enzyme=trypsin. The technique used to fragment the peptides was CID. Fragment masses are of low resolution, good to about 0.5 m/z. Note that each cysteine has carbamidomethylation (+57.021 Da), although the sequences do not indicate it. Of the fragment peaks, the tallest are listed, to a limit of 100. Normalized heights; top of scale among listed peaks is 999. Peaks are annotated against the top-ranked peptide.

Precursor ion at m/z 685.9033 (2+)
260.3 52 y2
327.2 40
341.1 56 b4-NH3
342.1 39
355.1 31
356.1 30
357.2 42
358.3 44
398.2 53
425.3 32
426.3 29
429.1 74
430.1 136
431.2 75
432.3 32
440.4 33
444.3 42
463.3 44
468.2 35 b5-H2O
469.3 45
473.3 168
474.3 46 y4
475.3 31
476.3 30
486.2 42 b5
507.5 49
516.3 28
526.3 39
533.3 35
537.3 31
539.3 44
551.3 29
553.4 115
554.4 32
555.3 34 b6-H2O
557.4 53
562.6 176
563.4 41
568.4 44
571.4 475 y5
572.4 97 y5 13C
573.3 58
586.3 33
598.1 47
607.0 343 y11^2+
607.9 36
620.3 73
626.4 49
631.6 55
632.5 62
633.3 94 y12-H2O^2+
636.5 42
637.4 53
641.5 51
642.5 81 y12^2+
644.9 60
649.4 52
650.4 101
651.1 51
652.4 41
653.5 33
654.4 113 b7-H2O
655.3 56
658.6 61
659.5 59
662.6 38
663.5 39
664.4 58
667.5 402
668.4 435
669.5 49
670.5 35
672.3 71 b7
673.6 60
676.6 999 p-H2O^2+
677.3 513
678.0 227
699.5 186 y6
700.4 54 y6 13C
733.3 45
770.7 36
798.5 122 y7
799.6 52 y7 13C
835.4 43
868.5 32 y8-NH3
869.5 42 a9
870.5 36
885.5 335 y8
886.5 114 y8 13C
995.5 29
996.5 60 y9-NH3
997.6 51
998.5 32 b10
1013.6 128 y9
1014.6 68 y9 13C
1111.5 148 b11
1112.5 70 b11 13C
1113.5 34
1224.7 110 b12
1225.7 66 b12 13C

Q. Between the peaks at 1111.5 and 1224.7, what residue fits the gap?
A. The interval measures 113.2 and matches leucine or isoleucine (L/I), residue mass 113.1.

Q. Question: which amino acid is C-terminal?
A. Lysine, written K.

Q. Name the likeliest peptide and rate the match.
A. SAAQQSVKPTIIK
Chance of being right: 99%
Competing matches: none

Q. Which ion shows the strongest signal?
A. Ion: p-H2O^2+. m/z: 676.6. Corresponds to the whole peptide after loss of water.

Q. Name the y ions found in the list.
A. y2, y4, y5, y6, y7, y8, y9, y11 and y12.